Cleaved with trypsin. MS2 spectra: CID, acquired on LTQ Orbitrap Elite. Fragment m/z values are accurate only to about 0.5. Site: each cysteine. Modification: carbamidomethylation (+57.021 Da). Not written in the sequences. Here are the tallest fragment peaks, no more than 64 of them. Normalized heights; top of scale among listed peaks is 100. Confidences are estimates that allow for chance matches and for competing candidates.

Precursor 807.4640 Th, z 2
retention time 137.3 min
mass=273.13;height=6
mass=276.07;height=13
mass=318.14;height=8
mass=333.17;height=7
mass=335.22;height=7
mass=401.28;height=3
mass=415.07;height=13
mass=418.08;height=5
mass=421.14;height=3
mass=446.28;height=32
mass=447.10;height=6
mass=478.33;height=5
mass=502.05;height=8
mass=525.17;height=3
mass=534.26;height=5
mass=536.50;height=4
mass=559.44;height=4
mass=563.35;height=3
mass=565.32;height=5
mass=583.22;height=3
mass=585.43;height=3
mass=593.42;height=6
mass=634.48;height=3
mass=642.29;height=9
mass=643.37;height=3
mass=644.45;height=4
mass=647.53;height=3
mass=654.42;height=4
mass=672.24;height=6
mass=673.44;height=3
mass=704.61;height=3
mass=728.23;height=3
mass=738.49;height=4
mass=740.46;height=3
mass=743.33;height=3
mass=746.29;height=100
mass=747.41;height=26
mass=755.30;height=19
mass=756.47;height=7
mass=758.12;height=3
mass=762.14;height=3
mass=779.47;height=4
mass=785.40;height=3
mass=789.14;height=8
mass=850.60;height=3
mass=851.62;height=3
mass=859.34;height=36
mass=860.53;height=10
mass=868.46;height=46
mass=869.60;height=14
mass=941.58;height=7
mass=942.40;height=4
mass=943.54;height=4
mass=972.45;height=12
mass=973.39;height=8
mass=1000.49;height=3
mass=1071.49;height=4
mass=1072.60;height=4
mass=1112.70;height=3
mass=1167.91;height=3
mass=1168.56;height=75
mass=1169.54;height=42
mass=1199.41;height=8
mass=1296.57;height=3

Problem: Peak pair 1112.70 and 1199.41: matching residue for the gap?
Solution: The residue matching the gap of 86.71 is serine (S), residue mass 87.03.

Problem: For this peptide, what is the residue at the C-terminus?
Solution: Lysine, K.

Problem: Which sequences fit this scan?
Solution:
#1 LGFQPVLLPFSPNGK 99%

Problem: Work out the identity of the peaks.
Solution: 415.07 -> y(4), 502.05 -> y(5), 746.29 -> y(7), 859.34 -> y(8), 972.45 -> y(9), 1071.49 -> y(10), 1168.56 -> y(11), 446.28 -> b(4), 642.29 -> b(6), 755.30 -> b(7), 868.46 -> b(8), 1112.70 -> b(10), 1199.41 -> b(11), 728.23 -> y(7)-H2O, 525.17 -> b(5)-H2O, 418.08 -> a(4), 318.14 -> y(3) or b(3), 447.10 -> b(4) M+1, 643.37 -> b(6) M+1, 747.41 -> y(7) M+1, 756.47 -> b(7) M+1, 860.53 -> y(8) M+1, 869.60 -> b(8) M+1, 973.39 -> y(9) M+1, 1169.54 -> y(11) M+1

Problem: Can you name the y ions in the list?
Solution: y4, y5, y7, y8, y9, y10 and y11.

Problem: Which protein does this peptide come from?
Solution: D-2-hydroxyglutarate dehydrogenase (ydiJ, P77748), residues 815 to 829.

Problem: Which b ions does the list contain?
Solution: b4, b6, b7, b8, b10 and b11.

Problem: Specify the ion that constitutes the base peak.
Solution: For m/z 746.29, the assignment is y(7): the last 7 residues (PFSPNGK), charge 1+.